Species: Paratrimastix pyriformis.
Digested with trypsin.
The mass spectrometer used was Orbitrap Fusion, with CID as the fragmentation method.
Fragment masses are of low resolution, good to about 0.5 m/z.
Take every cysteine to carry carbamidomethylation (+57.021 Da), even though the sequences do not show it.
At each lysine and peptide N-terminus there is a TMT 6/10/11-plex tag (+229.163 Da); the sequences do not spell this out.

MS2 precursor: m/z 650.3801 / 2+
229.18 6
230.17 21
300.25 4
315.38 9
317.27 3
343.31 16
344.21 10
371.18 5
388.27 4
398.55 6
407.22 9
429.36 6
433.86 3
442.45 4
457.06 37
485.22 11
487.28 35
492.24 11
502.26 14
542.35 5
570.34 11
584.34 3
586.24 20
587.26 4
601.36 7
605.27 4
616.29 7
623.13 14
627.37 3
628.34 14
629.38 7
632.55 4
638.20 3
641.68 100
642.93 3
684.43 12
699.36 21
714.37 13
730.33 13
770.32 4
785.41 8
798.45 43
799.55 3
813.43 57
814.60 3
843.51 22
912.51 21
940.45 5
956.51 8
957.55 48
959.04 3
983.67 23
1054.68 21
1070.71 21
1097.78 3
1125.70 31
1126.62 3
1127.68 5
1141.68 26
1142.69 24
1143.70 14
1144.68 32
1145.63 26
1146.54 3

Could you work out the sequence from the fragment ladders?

A neutral mass of 1298.746 Da follows from the precursor at m/z 650.3801 with charge 2+.

Beginning at water plus a proton (19.018), read the y ions from the C-terminus:
y? 317.27: +298.25 = unidentified residues
y? 388.27: +71.00 = A
y? 487.28: +99.01 = V
y? 616.29: +129.01 = E
y? 730.33: +114.04 = N
y? 843.51: +113.18 = L/I
y? 957.55: +114.04 = N
From the last y ion up to MH+: 342.20 = L/I with the terminal +229.16

b ladder (N-terminus first), start = proton (1.007):
b1 343.31: +342.30 = L/I with the terminal +229.16
b2 457.06: +113.75 = N
b3 570.34: +113.28 = L/I
b4 684.43: +114.09 = N
b5 813.43: +129.00 = E
b6 912.51: +99.08 = V
b7 983.67: +71.16 = A
b8 1054.68: +71.01 = A
b9 1125.70: +71.02 = A
How far from the last b ion to MH+ minus water? 156.04 = R

With a calculated mass of 1298.751 Da, LNLNEVAAAR is the matched peptide. Note that the steps do not separate L from I.

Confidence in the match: 99%
Assignments: {"229.18": "y2-NH3", "315.38": "a1", "317.27": "y3", "343.31": "b1", "371.18": "y4-NH3", "388.27": "y4", "429.36": "a2", "457.06": "b2", "487.28": "y5", "542.35": "a3", "570.34": "b3", "616.29": "y6", "641.68": "precursor-H2O(2+)", "684.43": "b4", "730.33": "y7", "785.41": "a5", "813.43": "b5", "814.60": "b5+i", "843.51": "y8", "912.51": "b6", "940.45": "y9-NH3", "957.55": "y9", "983.67": "b7", "1054.68": "b8", "1097.78": "a9", "1125.70": "b9", "1126.62": "b9+i"}